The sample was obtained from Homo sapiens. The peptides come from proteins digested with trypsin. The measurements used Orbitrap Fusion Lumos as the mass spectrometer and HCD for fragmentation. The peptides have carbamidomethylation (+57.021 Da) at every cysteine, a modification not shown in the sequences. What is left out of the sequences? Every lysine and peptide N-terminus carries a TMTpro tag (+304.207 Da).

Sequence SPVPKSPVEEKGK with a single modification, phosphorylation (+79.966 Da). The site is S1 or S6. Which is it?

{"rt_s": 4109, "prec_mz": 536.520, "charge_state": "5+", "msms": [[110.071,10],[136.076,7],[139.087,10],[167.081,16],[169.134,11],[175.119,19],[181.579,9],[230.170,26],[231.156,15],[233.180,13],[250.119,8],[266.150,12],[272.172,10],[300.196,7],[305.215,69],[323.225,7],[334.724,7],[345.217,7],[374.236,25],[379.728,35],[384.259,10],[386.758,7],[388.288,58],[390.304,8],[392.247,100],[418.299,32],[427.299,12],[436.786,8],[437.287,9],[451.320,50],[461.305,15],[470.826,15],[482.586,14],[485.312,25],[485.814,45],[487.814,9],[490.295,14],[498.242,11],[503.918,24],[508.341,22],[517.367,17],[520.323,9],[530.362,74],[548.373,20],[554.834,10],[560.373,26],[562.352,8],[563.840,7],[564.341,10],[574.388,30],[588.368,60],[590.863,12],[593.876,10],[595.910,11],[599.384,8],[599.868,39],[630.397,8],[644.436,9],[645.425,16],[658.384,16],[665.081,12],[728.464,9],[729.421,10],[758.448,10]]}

The position is S6, as in SPVPKS(ph)PVEEKGK. What is seen for b1 at 392.247 and b3 at 588.368 fits S6 and does not fit S1.

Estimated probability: 0.99
Peaks accounted for: y1 = 451.320, y2 = 508.341, y3^2+ = 470.826, y5^2+ = 599.868, b1 = 392.247, b3 = 588.368, y5-H2O^2+ = 590.863, b6-H3PO4^2+ = 593.876, a2 = 461.305, a3 = 560.373, whole tag = 305.215